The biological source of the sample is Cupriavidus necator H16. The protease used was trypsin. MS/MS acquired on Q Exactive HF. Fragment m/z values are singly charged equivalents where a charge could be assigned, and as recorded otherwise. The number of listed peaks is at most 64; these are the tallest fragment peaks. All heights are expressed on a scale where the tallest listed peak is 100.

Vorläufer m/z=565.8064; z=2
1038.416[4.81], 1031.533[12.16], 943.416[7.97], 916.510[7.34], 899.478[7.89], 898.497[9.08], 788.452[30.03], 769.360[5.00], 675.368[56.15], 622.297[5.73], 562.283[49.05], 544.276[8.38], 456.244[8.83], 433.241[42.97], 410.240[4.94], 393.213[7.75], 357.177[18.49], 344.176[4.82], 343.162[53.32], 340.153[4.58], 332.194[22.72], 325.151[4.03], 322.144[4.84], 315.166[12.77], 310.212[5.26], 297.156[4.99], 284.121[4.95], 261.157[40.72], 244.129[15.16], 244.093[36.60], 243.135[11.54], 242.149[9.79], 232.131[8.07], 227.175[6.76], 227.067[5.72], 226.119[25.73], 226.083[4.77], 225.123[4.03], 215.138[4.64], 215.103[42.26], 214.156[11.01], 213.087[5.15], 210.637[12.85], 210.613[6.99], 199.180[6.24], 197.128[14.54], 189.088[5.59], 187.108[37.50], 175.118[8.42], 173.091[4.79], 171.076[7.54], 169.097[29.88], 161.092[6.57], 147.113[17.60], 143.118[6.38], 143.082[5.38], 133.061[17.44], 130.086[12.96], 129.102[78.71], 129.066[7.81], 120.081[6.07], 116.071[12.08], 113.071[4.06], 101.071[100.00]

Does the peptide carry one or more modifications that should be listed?
Negative.

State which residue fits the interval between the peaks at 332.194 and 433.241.
That is a gap of 101.047, so it matches threonine (T) (residue mass 101.048).

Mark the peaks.
147.113 y1 +K, 261.157 y2 +N, 332.194 y3 +A, 433.241 y4 +T, 562.283 y5 +E, 675.368 y6 +I, 788.452 y7 +L, 916.510 y8 +Q, 1031.533 y9 +D, 215.103 b2 +VD, 343.162 b3 +Q, 456.244 b4 +L, 129.102 y1-H2O, 130.086 y1-NH3, 244.129 y2-NH3, 544.276 y5-H2O, 898.497 y8-H2O, 899.478 y8-NH3, 325.151 b3-H2O, 187.108 a2, 315.166 a3, 173.091 TA internal, 199.180 LI-CO internal, 214.156 QL-CO internal, 215.138 IE-CO internal, 225.123 IE-H2O internal, 227.175 LI internal, 242.149 QL internal, 243.135 IE internal, 244.093 DQ internal, 357.177 DQL internal, 101.071 immonium Q

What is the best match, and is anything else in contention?
1. VDQLIETANK, 99%

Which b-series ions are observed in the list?
b2, b3 and b4.

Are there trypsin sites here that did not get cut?
It has none.

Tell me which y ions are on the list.
y1, y2, y3, y4, y5, y6, y7, y8 and y9.